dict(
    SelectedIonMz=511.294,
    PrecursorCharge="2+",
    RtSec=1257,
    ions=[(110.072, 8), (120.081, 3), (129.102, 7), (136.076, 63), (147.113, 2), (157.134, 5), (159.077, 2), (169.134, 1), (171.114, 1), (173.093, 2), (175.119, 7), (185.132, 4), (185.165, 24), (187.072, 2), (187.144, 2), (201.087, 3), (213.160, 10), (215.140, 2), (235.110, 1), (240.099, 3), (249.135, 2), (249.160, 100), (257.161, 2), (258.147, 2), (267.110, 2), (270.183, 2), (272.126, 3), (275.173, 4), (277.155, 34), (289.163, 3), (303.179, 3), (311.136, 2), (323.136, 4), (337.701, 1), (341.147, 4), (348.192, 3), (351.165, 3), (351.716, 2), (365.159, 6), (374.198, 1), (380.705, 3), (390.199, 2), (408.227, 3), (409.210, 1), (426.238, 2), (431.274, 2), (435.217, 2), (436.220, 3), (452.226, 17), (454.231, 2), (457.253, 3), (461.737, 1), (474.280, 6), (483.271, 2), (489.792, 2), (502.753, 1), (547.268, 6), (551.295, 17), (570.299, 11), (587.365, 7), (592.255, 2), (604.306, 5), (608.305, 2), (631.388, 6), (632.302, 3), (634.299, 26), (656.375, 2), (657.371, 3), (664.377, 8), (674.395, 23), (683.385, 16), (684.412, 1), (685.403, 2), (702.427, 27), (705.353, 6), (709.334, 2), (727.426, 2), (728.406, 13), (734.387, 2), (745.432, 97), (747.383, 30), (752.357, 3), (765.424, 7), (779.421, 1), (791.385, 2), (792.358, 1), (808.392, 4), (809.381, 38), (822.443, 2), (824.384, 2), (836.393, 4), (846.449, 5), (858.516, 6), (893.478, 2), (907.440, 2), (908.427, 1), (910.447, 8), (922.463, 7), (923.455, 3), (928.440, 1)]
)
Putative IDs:
#1 YIASLK(carb)QR (prob. 90%)
Calculated monoisotopic mass: 1020.5716 Da | Bonds covered: 7 of 7 | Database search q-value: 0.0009 | Source protein: Proteasome subunit alpha type-7 (PSMA7, O14818) | Organism: Homo sapiens
Fragment matches: 175.119 is y1 +R, 303.179 is y2 +Q, 474.280 is y3 +K(carb), 587.365 is y4 +L, 674.395 is y5 +S, 337.701 is y5++, 745.432 is y6 +A, 858.516 is y7 +I, 277.155 is b2 +YI, 348.192 is b3 +A, 457.253 is y3-NH3, 657.371 is y5-NH3, 727.426 is y6-H2O, 728.406 is y6-NH3, 249.160 is a2, 159.077 is internal AS, 136.076 is immonium Y

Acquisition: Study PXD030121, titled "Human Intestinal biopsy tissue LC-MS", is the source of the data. Organism: Homo sapiens. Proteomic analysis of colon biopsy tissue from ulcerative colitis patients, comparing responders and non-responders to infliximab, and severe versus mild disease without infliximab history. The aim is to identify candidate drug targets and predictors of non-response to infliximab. Experimental condition: material: colon biopsy tissue; clinical group: severe ulcerative colitis; treatment: none (no infliximab history). Protein digestion was performed with trypsin. Note that the data were acquired on Orbitrap Exploris 480 with HCD fragmentation.